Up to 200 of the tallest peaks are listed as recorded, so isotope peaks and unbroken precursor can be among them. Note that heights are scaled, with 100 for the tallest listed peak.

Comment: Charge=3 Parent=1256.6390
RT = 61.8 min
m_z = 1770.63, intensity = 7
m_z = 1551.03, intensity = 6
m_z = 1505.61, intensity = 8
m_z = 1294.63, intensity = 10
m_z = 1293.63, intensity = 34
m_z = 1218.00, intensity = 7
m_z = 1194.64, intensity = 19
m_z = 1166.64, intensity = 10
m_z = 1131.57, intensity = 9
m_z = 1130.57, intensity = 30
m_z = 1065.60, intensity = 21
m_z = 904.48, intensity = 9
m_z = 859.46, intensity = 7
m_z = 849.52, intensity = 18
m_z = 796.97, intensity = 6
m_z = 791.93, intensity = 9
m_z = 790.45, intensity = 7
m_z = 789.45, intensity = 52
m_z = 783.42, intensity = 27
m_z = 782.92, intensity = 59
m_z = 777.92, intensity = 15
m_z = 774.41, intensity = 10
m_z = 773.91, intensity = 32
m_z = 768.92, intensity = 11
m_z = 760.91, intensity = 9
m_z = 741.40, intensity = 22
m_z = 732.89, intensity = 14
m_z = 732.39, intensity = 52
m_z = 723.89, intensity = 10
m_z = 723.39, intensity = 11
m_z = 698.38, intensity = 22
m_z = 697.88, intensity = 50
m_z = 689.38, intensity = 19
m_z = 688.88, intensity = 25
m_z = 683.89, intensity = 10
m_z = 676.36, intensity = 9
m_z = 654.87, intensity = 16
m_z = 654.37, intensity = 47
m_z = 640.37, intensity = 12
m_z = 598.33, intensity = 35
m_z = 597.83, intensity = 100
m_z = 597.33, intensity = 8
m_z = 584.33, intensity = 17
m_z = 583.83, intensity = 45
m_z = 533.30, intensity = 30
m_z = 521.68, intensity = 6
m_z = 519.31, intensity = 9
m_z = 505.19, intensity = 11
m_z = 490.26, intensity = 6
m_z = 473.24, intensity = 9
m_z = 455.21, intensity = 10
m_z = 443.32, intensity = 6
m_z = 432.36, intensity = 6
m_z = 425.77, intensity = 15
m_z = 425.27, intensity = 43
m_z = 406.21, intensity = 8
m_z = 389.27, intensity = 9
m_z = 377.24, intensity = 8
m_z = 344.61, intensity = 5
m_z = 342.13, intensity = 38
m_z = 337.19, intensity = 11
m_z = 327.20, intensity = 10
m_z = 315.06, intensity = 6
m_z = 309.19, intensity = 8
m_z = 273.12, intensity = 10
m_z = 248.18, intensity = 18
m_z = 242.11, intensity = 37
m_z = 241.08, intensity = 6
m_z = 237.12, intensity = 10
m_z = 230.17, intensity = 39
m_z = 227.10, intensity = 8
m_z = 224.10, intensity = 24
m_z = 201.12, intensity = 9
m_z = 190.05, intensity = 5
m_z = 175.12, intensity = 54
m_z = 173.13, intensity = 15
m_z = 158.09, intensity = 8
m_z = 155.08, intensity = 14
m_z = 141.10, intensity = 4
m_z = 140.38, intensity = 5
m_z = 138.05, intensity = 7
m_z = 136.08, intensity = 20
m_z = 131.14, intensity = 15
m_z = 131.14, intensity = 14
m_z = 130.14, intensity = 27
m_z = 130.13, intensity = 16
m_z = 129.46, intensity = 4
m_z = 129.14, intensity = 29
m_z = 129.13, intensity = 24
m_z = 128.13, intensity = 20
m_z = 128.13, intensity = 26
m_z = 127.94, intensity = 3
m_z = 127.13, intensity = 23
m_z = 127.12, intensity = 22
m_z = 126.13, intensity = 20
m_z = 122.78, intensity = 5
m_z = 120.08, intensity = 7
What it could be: {"[+229.1629]-FK[+229.1629]DSEEISSTYFPGSIIDYPEDISVSLDR": "99%"}
Mods: a TMT 6/10/11-plex tag on the N-terminus and a TMT 6/10/11-plex tag on K2
Error: +2.1 ppm
Explained intensity: 79%
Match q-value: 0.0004
Protein match: Protein piccolo (Pclo, Q9JKS6)
Protein's organism: Rattus norvegicus
Measured neutral mass: 3766.895 Da
Order not fixed by the main ion series: K2-D3, S4-E5, Y11-D18, P20-E21, S24-V25, S26-D28
Fragment assignments:
y1 175.12
y4 490.26
y6 676.36
y7 789.45
y8 904.48
y10 1130.57
y11 1293.63
b1 377.24
b3 849.52
b3^2 425.27
b5 1065.60
b5^2 533.30
b6 1194.64
b6^2 597.83
b7^2 654.37
b8^2 697.88
b9^2 741.40
b10^2 791.93
y1-NH3 158.09
y2-NH3 273.12
y4-NH3 473.24
y4-NH3^2 237.12
b8-H2O^2 688.88
b9-H2O^2 732.39
b10-H2O^2 782.92
a6 1166.64
internal PG 155.08
internal IS-CO 173.13
internal IS 201.12
internal PGS-H2O 224.10
internal PE 227.10
internal PGS 242.11
internal PED 342.13
internal PEDI 455.21
internal DYPE 505.19
immonium F 120.08
immonium Y 136.08
tag ion 230.17
reporter 126.13
reporter 127.12
reporter 127.13
reporter 128.13
reporter 128.13
reporter 129.13
reporter 129.14
reporter 130.13
reporter 130.14
reporter 131.14
reporter 131.14
b3^2 iso1 425.77
b6^2 iso1 598.33
b7^2 iso1 654.87
b8-H2O^2 iso1 689.38
b8^2 iso1 698.38
b9-H2O^2 iso1 732.89
b10-H2O^2 iso1 783.42
y7 iso1 790.45
y10 iso1 1131.57
y11 iso1 1294.63

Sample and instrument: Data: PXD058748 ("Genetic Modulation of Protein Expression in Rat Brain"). organism=Rattus norvegicus. Sample details: material: whole brain. Proteins were proteolysed with trypsin. For these measurements the instrument was Orbitrap Fusion and fragmentation was done by HCD.